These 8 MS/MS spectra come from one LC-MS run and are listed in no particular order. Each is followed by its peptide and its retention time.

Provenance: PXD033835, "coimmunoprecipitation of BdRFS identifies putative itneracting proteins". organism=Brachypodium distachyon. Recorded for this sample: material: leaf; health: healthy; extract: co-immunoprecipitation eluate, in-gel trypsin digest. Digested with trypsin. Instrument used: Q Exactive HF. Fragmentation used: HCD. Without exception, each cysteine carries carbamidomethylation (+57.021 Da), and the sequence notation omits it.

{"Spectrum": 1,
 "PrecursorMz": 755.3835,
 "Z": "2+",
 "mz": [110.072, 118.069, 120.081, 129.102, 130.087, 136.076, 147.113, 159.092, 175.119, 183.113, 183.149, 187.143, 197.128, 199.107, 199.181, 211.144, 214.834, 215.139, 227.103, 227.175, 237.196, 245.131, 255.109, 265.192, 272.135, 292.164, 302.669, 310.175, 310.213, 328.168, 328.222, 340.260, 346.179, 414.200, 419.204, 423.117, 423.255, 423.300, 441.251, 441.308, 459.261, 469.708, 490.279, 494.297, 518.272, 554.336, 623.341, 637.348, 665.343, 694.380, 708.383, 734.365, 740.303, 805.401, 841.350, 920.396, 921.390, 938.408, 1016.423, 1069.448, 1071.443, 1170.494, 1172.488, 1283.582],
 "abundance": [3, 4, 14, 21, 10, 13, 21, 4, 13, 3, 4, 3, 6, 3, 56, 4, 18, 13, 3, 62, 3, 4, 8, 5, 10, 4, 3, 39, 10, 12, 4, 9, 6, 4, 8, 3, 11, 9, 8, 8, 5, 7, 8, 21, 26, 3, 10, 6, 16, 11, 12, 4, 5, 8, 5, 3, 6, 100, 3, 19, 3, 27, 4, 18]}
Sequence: LILTMPTSMSMER
P(correct): 99%
Fragment matches:
y8: 938.408
b2: 227.175
a2: 199.181
y10: 1170.494
y9: 1069.448
y11: 1283.582
int LT: 215.139
y1: 175.119
int LTM-H2O: 328.168
int ILT-H2O: 310.213
b3: 340.260
b4-H2O: 423.300
b4: 441.308
y8++: 469.708
int LTM: 346.179
int LT-H2O: 197.128
y6: 740.303
y7: 841.350
int ILTM: 459.261
int ILT: 328.222
y8-H2O: 920.396
int LT-CO: 187.143
b5-H2O: 554.336
int PT: 199.107
Eluted at 25.7 min

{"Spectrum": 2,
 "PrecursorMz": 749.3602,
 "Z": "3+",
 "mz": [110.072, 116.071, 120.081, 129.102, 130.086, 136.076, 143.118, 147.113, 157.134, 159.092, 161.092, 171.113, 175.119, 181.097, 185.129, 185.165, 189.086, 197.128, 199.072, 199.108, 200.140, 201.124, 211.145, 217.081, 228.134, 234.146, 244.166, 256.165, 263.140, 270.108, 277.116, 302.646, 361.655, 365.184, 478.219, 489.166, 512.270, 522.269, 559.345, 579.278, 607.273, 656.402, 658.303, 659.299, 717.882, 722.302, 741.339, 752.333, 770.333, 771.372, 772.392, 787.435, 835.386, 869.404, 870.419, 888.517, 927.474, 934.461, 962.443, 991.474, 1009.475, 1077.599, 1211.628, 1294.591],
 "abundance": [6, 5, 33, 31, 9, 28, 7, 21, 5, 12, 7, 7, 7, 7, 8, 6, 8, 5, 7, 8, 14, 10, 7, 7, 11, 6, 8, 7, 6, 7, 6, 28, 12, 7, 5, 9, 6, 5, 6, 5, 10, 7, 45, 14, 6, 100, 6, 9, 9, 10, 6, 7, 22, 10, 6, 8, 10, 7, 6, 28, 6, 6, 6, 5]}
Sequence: TSDGFVYVASEVGVIPM[Oxidation]DESK
P(correct): 99%
Fragment matches:
y6: 722.302
y6-CH4SO: 658.303
imm(F): 120.081
y1-H2O: 129.102
imm(Y): 136.076
y9: 991.474
y7: 835.386
y1: 147.113
y6++: 361.655
y9-CH4SO: 927.474
b6: 607.273
b8: 869.404
b7: 770.333
y1-NH3: 130.086
int PM[Oxidation]DE: 489.166
b7-H2O: 752.333
b2: 189.086
y8: 934.461
int IP: 211.145
int SE-H2O: 199.072
int VA-CO: 143.118
int VA: 171.113
int VGV: 256.165
a2: 161.092
int SE: 217.081
y2: 234.146
b10-H2O: 1009.475
int VY: 263.140
a6: 579.278
y4: 478.219
b13-H2O: 1294.591
Eluted at 26.7 min

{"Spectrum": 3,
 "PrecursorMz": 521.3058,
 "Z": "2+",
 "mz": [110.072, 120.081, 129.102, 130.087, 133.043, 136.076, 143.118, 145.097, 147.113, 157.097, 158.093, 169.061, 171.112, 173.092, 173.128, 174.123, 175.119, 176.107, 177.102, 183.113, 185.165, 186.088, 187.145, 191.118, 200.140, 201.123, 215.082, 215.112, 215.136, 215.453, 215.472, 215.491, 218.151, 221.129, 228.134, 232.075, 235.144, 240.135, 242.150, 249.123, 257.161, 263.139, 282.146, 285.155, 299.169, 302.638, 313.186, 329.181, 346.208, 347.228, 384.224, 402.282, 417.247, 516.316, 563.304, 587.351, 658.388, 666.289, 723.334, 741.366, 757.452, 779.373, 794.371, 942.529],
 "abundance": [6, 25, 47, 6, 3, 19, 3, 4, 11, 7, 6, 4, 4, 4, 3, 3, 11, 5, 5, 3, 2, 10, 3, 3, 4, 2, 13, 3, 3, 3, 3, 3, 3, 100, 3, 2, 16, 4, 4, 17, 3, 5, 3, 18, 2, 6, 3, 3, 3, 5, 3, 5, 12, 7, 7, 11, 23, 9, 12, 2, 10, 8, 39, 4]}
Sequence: VGQVAAVAQAK
P(correct): 99%
Fragment matches:
a2: 129.102
y7: 658.388
b3: 285.155
y4: 417.247
y6: 587.351
y1: 147.113
y8: 757.452
y5: 516.316
b2: 157.097
y1-NH3: 130.087
y2-H2O: 200.140
y10: 942.529
int VAA: 242.150
y2: 218.151
y3-NH3: 329.181
b4: 384.224
a3: 257.161
int AAVA: 313.186
y3: 346.208
y2-NH3: 201.123
int QVA: 299.169
Eluted at 6.4 min

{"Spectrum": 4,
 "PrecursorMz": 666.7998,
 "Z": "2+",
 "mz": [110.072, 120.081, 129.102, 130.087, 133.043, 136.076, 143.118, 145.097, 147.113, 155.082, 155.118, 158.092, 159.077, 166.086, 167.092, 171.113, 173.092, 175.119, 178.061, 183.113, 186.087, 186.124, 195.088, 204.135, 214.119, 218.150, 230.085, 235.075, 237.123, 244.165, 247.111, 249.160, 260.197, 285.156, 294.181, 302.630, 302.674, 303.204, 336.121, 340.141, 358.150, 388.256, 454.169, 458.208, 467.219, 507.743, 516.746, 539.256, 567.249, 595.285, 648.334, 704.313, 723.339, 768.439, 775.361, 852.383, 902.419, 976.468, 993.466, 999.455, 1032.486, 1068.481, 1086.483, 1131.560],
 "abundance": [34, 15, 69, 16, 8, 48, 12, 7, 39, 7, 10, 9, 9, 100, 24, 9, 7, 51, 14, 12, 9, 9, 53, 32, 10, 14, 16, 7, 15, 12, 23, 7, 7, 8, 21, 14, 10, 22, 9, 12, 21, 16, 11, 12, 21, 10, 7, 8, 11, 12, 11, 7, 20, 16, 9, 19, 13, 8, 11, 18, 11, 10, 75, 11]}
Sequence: VM[Oxidation]SFEQQYER
P(correct): 99%
Fragment matches:
y8: 1086.483
y1: 175.119
imm(Y): 136.076
b2: 247.111
y3: 467.219
y5: 723.339
y6: 852.383
y7: 999.455
imm(F): 120.081
b2-CH4SO: 183.113
y4: 595.285
y8-H2O: 1068.481
y1-NH3: 158.092
Eluted at 10.2 min

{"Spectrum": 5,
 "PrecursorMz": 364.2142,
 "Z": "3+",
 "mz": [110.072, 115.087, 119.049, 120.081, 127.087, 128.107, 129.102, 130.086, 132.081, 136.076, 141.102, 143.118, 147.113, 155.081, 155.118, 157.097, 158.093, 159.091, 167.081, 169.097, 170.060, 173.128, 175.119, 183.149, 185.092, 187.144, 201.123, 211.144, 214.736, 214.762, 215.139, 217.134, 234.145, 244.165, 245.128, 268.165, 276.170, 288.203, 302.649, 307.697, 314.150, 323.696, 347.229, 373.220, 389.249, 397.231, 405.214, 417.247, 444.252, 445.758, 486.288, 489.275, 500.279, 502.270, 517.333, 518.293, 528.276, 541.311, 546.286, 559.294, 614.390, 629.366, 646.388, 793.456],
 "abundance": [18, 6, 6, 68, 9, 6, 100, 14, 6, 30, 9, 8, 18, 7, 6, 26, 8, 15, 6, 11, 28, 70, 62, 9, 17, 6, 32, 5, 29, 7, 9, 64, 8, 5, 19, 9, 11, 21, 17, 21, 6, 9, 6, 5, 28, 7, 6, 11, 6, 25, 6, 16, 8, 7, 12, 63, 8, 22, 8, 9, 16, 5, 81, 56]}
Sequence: ISPFKETIR
P(correct): 99%
Fragment matches:
y5: 646.388
a2: 173.128
imm(F): 120.081
int PF-CO: 217.134
y4: 518.293
y1: 175.119
y6: 793.456
b2: 201.123
y3: 389.249
int SP-CO: 157.097
y7++: 445.758
y2: 288.203
int PF: 245.128
int SP: 185.092
y8++: 489.275
int FK: 276.170
int TI: 215.139
y5++: 323.696
y4-H2O: 500.279
y1-NH3: 158.093
y6++: 397.231
int TI-CO: 187.144
int SP-H2O: 167.081
int FKE: 405.214
int PFK: 373.220
y5-NH3: 629.366
Eluted at 9.2 min

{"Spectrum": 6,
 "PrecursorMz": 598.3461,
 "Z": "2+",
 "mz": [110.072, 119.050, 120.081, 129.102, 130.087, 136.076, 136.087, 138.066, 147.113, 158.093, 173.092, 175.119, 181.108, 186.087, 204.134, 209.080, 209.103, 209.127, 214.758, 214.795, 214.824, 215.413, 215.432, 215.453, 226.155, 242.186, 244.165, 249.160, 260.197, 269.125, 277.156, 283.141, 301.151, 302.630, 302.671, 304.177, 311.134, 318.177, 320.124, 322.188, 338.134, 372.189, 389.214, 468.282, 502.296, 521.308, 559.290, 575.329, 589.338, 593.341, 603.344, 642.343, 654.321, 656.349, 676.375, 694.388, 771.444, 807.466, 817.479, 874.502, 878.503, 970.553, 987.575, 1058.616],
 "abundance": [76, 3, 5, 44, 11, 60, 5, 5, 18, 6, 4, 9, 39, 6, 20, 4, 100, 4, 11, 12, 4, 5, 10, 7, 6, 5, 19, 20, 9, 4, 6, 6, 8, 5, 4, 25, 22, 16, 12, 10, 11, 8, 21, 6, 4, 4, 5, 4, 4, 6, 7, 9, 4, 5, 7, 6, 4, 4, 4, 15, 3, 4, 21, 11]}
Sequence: HALGTITIANGK
P(correct): 99%
Fragment matches:
b2: 209.103
imm(H): 110.072
y1-H2O: 129.102
a2: 181.108
b3-H2O: 304.177
y10: 987.575
y4: 389.214
y2: 204.134
y1: 147.113
y3: 318.177
y9: 874.502
y11: 1058.616
y1-NH3: 130.087
b3: 322.188
y3-NH3: 301.151
y4-NH3: 372.189
y6: 603.344
b7-H2O: 676.375
int AN-CO: 158.093
int AN: 186.087
b7: 694.388
b6: 593.341
b8: 807.466
parent-H2O++: 589.338
b6-H2O: 575.329
y5: 502.296
y10-NH3: 970.553
y8: 817.479
b9: 878.503
Eluted at 8.3 min

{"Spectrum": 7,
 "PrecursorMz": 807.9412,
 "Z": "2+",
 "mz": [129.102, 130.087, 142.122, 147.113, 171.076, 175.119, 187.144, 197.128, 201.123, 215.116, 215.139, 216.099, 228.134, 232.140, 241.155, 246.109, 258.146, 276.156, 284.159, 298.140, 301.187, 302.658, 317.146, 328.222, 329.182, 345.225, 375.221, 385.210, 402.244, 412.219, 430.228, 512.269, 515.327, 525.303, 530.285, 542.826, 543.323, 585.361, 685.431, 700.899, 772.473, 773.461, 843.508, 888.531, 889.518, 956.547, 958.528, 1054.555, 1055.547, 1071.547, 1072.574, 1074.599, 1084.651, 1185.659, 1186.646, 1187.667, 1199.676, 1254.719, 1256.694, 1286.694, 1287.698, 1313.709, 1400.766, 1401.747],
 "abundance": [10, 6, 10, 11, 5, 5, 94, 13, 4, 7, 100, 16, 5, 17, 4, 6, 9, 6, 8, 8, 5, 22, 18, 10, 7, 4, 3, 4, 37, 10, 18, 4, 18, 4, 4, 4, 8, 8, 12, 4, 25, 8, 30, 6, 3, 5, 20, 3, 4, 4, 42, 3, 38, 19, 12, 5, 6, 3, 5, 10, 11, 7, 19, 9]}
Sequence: ITSGALNDASGLIGLGR
P(correct): 90%
Fragment matches:
b2: 215.139
a2: 187.144
y11: 1072.574
y4: 402.244
y9: 843.508
y8: 772.473
y10: 958.528
y12: 1185.659
y15: 1400.766
y5: 515.327
int TSGA: 317.146
b5: 430.228
y2: 232.140
int SGA: 216.099
b2-H2O: 197.128
y7: 685.431
b5-H2O: 412.219
int SGL: 258.146
b3-H2O: 284.159
b6: 543.323
y2-NH3: 215.116
y14: 1313.709
int SGAL: 329.182
int TSG: 246.109
y1: 175.119
int LN: 228.134
y13: 1256.694
b6-H2O: 525.303
y3: 345.225
y11-NH3: 1055.547
y11-H2O: 1054.555
Eluted at 24.7 min

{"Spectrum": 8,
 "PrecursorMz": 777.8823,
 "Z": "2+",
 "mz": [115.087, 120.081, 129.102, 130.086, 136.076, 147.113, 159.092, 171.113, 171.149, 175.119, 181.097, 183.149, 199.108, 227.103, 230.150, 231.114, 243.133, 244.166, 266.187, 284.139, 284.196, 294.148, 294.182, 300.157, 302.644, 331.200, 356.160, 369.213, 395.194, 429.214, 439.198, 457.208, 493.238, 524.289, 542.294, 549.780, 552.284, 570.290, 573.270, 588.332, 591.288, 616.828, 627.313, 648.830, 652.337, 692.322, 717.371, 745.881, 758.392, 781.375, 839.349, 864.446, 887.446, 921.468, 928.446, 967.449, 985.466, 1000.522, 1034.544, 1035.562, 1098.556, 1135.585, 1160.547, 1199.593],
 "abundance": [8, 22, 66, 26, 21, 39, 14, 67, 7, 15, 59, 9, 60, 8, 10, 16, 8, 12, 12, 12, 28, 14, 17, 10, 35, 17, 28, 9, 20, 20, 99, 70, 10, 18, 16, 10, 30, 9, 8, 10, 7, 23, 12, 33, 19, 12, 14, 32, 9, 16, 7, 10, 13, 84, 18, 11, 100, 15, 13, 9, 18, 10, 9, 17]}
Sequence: [Gln->pyro-Glu]-QFPTIGFEKETM[Oxidation]K
P(correct): 99%
Fragment matches:
y8: 985.466
b4-H2O: 439.198
y8-CH4SO: 921.468
b4: 457.208
int IG: 171.113
y1-H2O: 129.102
int PT: 199.108
int PT-H2O: 181.097
y1: 147.113
y11++: 648.830
parent-CH4SO++: 745.881
b5-H2O: 552.284
b3: 356.160
y1-NH3: 130.086
y11-CH4SO++: 616.828
imm(F): 120.081
y3: 395.194
a4: 429.214
y5: 652.337
y7: 928.446
y9: 1098.556
y3-CH4SO: 331.200
y10: 1199.593
a5: 542.294
y6: 781.375
a2: 231.114
y2: 294.148
b6: 627.313
y8-H2O: 967.449
y9++: 549.780
y2-CH4SO: 230.150
y8++: 493.238
y5-CH4SO: 588.332
y7-CH4SO: 864.446
int PTIG: 369.213
b5: 570.290
Eluted at 23.4 min